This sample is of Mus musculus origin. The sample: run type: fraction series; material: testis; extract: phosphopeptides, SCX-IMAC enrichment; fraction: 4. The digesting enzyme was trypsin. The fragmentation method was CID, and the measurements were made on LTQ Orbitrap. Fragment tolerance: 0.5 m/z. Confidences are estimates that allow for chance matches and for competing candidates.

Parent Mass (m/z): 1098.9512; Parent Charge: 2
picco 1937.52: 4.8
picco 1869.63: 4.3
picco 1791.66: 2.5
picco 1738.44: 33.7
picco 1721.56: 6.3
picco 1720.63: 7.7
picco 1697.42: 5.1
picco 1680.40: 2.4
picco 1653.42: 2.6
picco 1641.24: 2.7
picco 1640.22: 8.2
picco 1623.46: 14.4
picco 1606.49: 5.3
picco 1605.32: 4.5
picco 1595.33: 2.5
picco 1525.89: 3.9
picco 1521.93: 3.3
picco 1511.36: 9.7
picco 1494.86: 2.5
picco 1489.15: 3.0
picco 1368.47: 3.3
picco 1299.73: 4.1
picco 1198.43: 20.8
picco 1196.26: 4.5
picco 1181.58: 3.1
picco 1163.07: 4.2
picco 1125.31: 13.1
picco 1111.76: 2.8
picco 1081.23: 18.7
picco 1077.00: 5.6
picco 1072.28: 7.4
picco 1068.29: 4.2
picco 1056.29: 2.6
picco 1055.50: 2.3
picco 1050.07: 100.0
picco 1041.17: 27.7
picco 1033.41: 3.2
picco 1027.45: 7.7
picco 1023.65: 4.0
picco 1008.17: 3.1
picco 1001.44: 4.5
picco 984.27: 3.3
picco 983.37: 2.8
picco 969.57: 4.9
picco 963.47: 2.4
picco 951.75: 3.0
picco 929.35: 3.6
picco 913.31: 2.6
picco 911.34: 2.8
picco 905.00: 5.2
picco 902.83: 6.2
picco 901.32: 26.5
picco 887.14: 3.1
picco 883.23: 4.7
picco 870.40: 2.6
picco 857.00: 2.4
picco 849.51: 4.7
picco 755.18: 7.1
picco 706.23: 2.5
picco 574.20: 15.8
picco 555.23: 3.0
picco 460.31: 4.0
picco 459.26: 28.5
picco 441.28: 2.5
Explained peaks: [(459.26, "y4+"), (460.31, "y4+ isotope"), (574.20, "y5+"), (883.23, "y8-H2O+"), (887.14, "b8+"), (901.32, "y8+"), (929.35, "y18-H3PO4++"), (983.37, "b9-H2O+"), (984.27, "b9-NH3+"), (1001.44, "b9+"), (1027.45, "y10-H3PO4+"), (1050.07, "p-H3PO4++"), (1068.29, "y9+"), (1072.28, "b10+"), (1125.31, "y10+"), (1196.26, "y11+"), (1198.43, "b12-H3PO4+"), (1511.36, "y14+"), (1605.32, "b15-H2O+"), (1606.49, "b15-NH3+"), (1623.46, "b15+"), (1640.22, "y15+ or b16-H3PO4+"), (1680.40, "y16-NH3+"), (1697.42, "y16+"), (1720.63, "b16-H2O+"), (1738.44, "b16+"), (1937.52, "y18-H2O+")]
Assignment: LQEEGENSNAGS[+79.9663]PTEDPSQK (confidence 95%)
PTMs: phosphorylation on S12; Error: +1.0 ppm; Backbone bonds with an ion: 9 of 19; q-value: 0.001; Protein match: Androgen receptor (Ar, P19091); Precursor neutral mass: 2195.888 Da; Order not shown by the fragments: L1-E4, G5-E6, N7-S8, P13-E15, P17-K20